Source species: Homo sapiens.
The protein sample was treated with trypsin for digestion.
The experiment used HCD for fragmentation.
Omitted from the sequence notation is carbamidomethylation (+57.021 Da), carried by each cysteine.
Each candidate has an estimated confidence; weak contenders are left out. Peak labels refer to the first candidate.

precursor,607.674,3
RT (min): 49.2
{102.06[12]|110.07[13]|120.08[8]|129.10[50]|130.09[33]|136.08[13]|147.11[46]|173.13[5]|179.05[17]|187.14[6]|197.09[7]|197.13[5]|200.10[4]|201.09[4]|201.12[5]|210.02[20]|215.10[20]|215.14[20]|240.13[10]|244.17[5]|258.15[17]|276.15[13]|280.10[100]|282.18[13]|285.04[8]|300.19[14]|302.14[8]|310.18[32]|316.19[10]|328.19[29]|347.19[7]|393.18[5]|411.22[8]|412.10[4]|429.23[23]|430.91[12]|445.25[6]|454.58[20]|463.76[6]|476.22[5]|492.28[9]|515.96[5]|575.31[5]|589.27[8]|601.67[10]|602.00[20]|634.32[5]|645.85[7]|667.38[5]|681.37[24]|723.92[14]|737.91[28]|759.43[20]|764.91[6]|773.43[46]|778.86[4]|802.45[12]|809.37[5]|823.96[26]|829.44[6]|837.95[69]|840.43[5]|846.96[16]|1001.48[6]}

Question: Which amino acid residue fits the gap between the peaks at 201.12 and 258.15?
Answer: The gap equals 57.03 and corresponds to glycine (G), which has a residue mass of 57.02.

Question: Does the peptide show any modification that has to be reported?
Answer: No, none to report.

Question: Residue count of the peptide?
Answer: Its length is 17 residues.

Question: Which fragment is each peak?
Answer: 147.11 y1 | 276.15 y2 | 347.19 y3 | 201.12 b2 | 258.15 b3 | 463.76 b8(2+) | 645.85 b12(2+) | 681.37 b13(2+) | 737.91 b14(2+) | 773.43 b15(2+) | 837.95 b16(2+) | 129.10 y1-H2O | 130.09 y1-NH3 | 802.45 y15-NH3(2+) | 240.13 b3-H2O | 764.91 b15-NH3(2+) | 829.44 b16-NH3(2+) | 173.13 a2 | 601.67 precursor-H2O(3+) | 602.00 precursor-NH3(3+) | 102.06 imm E | 110.07 imm H

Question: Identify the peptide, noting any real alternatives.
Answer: VTGLNRRELGHGALAEK
ID confidence: high
Alternative assignments: none found

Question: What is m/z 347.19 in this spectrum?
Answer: The identity of the m/z 347.19 peak is y3: the last 3 residues (AEK), charge 1+.

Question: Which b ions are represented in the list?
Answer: b2, b3, b8, b12, b13, b14, b15 and b16.

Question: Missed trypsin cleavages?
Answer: The sequence shows 2: after R6 and R7.

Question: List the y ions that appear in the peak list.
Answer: y1, y2 and y3.